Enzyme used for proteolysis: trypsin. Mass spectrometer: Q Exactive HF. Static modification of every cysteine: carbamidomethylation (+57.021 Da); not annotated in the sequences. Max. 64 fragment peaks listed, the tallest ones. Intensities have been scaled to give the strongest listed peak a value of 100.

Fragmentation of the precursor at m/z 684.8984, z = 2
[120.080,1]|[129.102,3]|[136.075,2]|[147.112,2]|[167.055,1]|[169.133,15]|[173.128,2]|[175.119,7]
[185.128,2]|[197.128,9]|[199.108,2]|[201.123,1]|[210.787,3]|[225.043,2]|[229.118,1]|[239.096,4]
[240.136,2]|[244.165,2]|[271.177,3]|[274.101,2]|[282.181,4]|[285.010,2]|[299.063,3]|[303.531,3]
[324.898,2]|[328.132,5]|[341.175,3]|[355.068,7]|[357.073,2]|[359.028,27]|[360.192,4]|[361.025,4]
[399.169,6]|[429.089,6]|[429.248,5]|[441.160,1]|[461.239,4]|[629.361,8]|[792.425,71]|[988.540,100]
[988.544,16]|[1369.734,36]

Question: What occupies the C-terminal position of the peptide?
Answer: Lysine, symbol K.

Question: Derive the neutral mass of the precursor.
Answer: Multiplying (m/z − 1.00728) by 2 gives a neutral mass of 1367.782 Da.

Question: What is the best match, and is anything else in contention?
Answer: LAPVPVYTVANPK - 0.99

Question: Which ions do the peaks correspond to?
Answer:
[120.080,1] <unassigned>|[129.102,3] <y1-H2O+>|[136.075,2] <imm(Y)>|[147.112,2] <y1+>|[167.055,1] <unassigned>|[169.133,15] <unassigned>|[173.128,2] <unassigned>|[175.119,7] <unassigned>
[185.128,2] <b2+>|[197.128,9] <unassigned>|[199.108,2] <unassigned>|[201.123,1] <unassigned>|[210.787,3] <unassigned>|[225.043,2] <unassigned>|[229.118,1] <unassigned>|[239.096,4] <unassigned>
[240.136,2] <unassigned>|[244.165,2] <y2+>|[271.177,3] <unassigned>|[274.101,2] <unassigned>|[282.181,4] <b3+>|[285.010,2] <unassigned>|[299.063,3] <unassigned>|[303.531,3] <unassigned>
[324.898,2] <unassigned>|[328.132,5] <unassigned>|[341.175,3] <unassigned>|[355.068,7] <unassigned>|[357.073,2] <unassigned>|[359.028,27] <unassigned>|[360.192,4] <internal PVY>|[361.025,4] <unassigned>
[399.169,6] <unassigned>|[429.089,6] <unassigned>|[429.248,5] <y4+>|[441.160,1] <unassigned>|[461.239,4] <internal PVYT>|[629.361,8] <y6+>|[792.425,71] <y7+>|[988.540,100] <unassigned>
[988.544,16] <y9+>|[1369.734,36] <unassigned>